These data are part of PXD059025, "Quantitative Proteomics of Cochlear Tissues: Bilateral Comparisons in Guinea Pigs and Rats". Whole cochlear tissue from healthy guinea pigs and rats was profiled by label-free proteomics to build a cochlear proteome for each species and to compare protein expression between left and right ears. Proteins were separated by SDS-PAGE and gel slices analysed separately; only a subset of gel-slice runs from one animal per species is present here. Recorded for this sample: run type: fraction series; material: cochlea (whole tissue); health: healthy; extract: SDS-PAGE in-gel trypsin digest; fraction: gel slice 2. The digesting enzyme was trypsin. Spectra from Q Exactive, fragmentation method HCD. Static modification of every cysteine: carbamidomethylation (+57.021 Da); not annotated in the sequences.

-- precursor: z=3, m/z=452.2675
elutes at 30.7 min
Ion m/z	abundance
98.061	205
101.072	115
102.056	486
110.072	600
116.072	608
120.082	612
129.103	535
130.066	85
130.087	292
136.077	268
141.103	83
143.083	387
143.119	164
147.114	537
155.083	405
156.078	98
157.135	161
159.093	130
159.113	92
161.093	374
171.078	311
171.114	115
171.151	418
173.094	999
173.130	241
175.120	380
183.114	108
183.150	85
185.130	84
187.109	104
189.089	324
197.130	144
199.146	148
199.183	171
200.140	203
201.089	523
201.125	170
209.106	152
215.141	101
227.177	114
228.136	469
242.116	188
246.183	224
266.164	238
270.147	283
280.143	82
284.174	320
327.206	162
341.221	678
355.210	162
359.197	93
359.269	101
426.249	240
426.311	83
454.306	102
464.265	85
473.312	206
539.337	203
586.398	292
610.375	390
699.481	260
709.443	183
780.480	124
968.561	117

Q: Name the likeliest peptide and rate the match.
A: STVVSTAVALAAHK
Est. probability: 0.99

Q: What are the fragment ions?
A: {"110.072": "imm. H", "129.103": "y1-H2O", "130.087": "y1-NH3", "147.114": "y1", "161.093": "a2", "171.078": "b2-H2O", "189.089": "b2", "266.164": "y2-H2O", "270.147": "b3-H2O", "280.143": "int(AAH)", "284.174": "y2", "327.206": "int(ALAA)", "355.210": "y3", "359.197": "int(VSTA)", "426.249": "y4", "539.337": "y5", "610.375": "y6", "709.443": "y7", "780.480": "y8", "968.561": "y10"}

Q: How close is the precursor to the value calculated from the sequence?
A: The computed m/z is 452.2611; the error is therefore +14.0 ppm.

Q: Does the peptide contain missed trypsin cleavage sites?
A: No site was missed.

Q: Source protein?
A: Xanthine dehydrogenase/oxidase (Xdh, A6H9Z6, Rattus norvegicus), residues 805 to 818.

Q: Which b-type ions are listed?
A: b2.